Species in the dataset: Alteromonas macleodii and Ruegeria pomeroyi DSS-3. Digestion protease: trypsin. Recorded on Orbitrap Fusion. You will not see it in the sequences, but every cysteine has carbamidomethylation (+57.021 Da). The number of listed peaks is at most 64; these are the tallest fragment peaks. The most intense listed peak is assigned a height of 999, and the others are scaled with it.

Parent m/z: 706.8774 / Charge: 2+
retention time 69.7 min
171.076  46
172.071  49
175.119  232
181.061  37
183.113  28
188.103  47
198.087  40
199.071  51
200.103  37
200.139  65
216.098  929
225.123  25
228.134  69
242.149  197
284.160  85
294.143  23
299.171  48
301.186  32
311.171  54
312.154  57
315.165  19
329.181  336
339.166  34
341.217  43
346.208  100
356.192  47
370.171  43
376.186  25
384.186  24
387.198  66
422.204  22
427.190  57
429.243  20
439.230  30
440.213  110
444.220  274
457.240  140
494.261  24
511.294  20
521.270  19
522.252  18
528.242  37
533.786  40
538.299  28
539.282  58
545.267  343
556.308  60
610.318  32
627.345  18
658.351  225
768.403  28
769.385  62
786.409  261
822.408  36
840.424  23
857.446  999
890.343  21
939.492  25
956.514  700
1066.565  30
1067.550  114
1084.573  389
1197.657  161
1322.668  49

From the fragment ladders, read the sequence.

The precursor at m/z 706.8774, charge 2+, has a neutral mass of 1411.740 Da.

From the C-terminus, the y series, with water plus one proton (19.018) as its origin:
y1 175.119: +156.101 = R
y3 387.198: +212.079 = a gap (could be D + P, in either order)
y4 444.220: +57.022 = G
y5 545.267: +101.047 = T
y6 658.351: +113.084 = L/I
y7 786.409: +128.058 = Q
y8 857.446: +71.037 = A
y9 956.514: +99.068 = V
y10 1084.573: +128.059 = Q
y11 1197.657: +113.084 = L/I
Subtract the last y ion from the whole peptide (MH+): 215.09 = a gap (could be N + T, or Q + S, in either order)

The b ions, taken from the N-terminus, build up from a proton (1.007):
b2 216.098: +215.091 = a gap (could be N + T, or Q + S, in either order)
b3 329.181: +113.083 = L/I
b4 457.240: +128.059 = Q
b5 556.308: +99.068 = V
b6 627.345: +71.037 = A

These singly charged ions give only part of the sequence: <215.091>LQVAQLTG<212.079>R. L = Leu or Ile.

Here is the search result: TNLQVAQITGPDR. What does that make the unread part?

- TN: calculated 215.091, observed 215.091
- PD: calculated 212.080, observed 212.079
Total: 1411.742 Da calculated, 1411.740 Da from the precursor.

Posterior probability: 99%
Interpreted peaks: 175.119 -> y1 | 188.103 -> a2 | 198.087 -> b2-H2O | 199.071 -> b2-NH3 | 200.103 -> AQ internal | 200.139 -> NL-CO internal | 216.098 -> b2 | 228.134 -> NL internal | 242.149 -> LQ internal | 299.171 -> QVA internal | 301.186 -> a3 | 311.171 -> b3-H2O | 312.154 -> b3-NH3 | 329.181 -> b3 | 341.217 -> LQV internal | 356.192 -> NLQ internal | 370.171 -> y3-NH3 | 387.198 -> y3 | 427.190 -> y4-NH3 | 429.243 -> a4 | 439.230 -> b4-H2O | 440.213 -> b4-NH3 | 444.220 -> y4 | 457.240 -> b4 | 528.242 -> y5-NH3 | 533.786 -> y10-H2O(2+) | 538.299 -> b5-H2O | 539.282 -> b5-NH3 | 545.267 -> y5 | 556.308 -> b5 | 610.318 -> b6-NH3 | 627.345 -> b6 | 658.351 -> y6 | 768.403 -> y7-H2O | 769.385 -> y7-NH3 | 786.409 -> y7 | 840.424 -> y8-NH3 | 857.446 -> y8 | 939.492 -> y9-NH3 | 956.514 -> y9 | 1066.565 -> y10-H2O | 1067.550 -> y10-NH3 | 1084.573 -> y10 | 1197.657 -> y11